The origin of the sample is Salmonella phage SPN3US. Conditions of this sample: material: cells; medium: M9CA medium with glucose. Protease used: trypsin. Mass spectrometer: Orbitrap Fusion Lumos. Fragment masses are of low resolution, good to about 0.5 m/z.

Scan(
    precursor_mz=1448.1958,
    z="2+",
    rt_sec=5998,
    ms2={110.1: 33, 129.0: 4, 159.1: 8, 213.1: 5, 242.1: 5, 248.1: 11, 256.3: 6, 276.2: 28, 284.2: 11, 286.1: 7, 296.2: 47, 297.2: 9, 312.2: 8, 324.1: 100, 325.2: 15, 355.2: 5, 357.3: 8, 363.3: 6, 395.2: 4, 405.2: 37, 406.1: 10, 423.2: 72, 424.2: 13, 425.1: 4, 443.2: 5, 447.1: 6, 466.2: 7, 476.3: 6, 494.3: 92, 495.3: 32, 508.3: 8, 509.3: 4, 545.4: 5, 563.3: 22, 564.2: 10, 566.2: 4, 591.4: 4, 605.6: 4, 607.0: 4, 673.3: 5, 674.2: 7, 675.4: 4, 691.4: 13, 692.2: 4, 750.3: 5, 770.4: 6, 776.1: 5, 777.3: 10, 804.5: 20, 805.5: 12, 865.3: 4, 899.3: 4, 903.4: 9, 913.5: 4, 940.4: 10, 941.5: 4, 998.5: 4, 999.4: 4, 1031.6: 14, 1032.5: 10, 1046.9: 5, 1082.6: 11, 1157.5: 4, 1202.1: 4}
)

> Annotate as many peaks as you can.
y2 +TK at 248.1, y3 +D at 363.3, y5 +SL at 563.3, y6 +Q at 691.4, y7 +I at 804.5, y8 +V at 903.4, y9 +K at 1031.6, b2 +HW at 324.1, b3 +V at 423.2, b4 +A at 494.3, b5 +P at 591.4, b6 +W at 777.3, b7 +Y at 940.4, y1-H2O at 129.0, y6-H2O at 673.3, b3-H2O at 405.2, a2 at 296.2, a3 at 395.2, a4 at 466.2, a8 at 999.4, imm. W at 159.1, b3-H2O isotope at 406.1, b3 isotope at 424.2, b4 isotope at 495.3, y5 isotope at 564.2, y7 isotope at 805.5, b7 isotope at 941.5, y9 isotope at 1032.5

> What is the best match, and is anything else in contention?
HWVAPWYSESDYEVDKVIQSLDTK - 0.99

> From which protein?
Putative major capsid protein (SPN3US_0075, G5DEG8), residues 534 to 557.

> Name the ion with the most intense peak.
m/z 324.1 is labelled b2, which refers to the first 2 residues (HW), charge 1+.

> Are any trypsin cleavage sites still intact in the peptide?
Missed cleavages: 1; C-terminal to K16.

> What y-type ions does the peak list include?
y2, y3, y5, y6, y7, y8 and y9.